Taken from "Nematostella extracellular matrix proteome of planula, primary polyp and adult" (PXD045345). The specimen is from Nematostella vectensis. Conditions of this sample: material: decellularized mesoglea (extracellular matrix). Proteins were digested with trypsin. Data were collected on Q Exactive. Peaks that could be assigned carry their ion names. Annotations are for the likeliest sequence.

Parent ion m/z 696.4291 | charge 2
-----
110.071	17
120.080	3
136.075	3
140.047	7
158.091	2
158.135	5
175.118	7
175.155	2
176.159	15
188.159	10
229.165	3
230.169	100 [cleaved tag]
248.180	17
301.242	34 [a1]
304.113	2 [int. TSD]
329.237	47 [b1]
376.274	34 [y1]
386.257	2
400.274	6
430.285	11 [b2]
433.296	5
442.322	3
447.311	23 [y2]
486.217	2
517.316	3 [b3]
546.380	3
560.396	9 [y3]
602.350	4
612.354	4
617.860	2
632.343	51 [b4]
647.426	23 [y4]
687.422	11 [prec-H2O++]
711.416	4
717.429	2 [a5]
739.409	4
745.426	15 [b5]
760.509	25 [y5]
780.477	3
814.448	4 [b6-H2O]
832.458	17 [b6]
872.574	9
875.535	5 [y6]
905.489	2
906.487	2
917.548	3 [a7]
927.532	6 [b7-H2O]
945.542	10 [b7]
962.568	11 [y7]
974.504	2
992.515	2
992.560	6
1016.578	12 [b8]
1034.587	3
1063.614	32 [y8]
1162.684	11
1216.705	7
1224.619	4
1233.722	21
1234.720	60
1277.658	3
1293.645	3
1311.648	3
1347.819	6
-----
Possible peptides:
#1 (tmt)-VTSDISLAK(tmt) (very strong)
Elemental formula: C56[13C]8H112N12[15N]2O19 | Precursor error: -0.1 ppm | Neutral mass: 1390.844 Da | Residues whose order the peaks leave open: none